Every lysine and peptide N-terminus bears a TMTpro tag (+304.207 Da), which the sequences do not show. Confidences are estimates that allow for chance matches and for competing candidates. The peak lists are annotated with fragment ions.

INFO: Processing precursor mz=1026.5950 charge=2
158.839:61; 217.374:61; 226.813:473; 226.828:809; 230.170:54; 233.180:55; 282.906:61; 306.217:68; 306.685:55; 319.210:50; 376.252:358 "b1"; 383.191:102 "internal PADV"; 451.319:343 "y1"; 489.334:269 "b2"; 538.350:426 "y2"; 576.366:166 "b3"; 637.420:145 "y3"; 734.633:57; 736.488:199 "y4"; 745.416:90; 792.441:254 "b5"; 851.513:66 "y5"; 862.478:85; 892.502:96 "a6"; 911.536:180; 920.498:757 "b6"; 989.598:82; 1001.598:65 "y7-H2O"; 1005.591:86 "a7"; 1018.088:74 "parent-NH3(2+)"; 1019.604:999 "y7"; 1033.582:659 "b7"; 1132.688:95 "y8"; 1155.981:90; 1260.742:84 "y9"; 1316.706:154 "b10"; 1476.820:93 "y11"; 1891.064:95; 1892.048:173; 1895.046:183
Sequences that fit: {"AISSEQIPADVVSK": "99%"}
Calculated monoisotopic mass: 2051.1760 Da | Precursor mass error: -0.3 ppm | Matched intensity: 66% | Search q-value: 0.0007 | Protein match: Elongation factor Ts (tsf, P61331) | Residues: 199-212 | Species: Bdellovibrio bacteriovorus | Observed mass: 2051.175 Da | Order taken from the database: S4-E5, P8-A9

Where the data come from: Protein digestion was performed with trypsin. These spectra were measured on Orbitrap Fusion Lumos.